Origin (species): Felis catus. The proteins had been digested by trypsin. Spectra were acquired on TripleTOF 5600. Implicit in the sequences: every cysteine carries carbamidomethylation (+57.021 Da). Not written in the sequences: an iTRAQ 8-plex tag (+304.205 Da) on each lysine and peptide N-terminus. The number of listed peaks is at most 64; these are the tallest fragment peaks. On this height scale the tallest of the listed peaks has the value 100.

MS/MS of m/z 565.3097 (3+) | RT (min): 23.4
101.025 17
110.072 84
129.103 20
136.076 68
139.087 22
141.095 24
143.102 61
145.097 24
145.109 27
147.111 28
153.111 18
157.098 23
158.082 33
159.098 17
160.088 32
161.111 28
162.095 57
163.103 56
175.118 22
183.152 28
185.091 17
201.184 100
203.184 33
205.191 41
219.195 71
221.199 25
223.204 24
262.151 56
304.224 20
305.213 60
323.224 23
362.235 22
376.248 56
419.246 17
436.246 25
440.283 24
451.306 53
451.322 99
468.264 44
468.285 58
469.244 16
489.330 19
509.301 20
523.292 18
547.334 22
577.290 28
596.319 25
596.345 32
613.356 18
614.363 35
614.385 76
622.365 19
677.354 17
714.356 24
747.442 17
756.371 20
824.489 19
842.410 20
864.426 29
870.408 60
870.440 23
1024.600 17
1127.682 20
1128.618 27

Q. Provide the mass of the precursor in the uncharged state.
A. Neutral mass: 1692.907 Da; formula: (m/z − 1.00728) × 3.

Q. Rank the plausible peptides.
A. YQCNPLYK [almost certain]

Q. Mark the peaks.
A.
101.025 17 none
110.072 84 none
129.103 20 none
136.076 68 Imm-Y
139.087 22 none
141.095 24 none
143.102 61 none
145.097 24 none
145.109 27 none
147.111 28 none
153.111 18 none
157.098 23 none
158.082 33 none
159.098 17 none
160.088 32 none
161.111 28 none
162.095 57 none
163.103 56 none
175.118 22 none
183.152 28 none
185.091 17 none
201.184 100 none
203.184 33 none
205.191 41 none
219.195 71 none
221.199 25 none
223.204 24 none
262.151 56 none
304.224 20 none
305.213 60 cleaved tag
323.224 23 none
362.235 22 none
376.248 56 none
419.246 17 none
436.246 25 none
440.283 24 a1
451.306 53 none
451.322 99 y1
468.264 44 none
468.285 58 b1
469.244 16 none
489.330 19 none
509.301 20 none
523.292 18 none
547.334 22 none
577.290 28 none
596.319 25 none
596.345 32 b2
613.356 18 none
614.363 35 none
614.385 76 y2
622.365 19 none
677.354 17 none
714.356 24 none
747.442 17 none
756.371 20 b3
824.489 19 none
842.410 20 none
864.426 29 none
870.408 60 b4
870.440 23 none
1024.600 17 none
1127.682 20 none
1128.618 27 none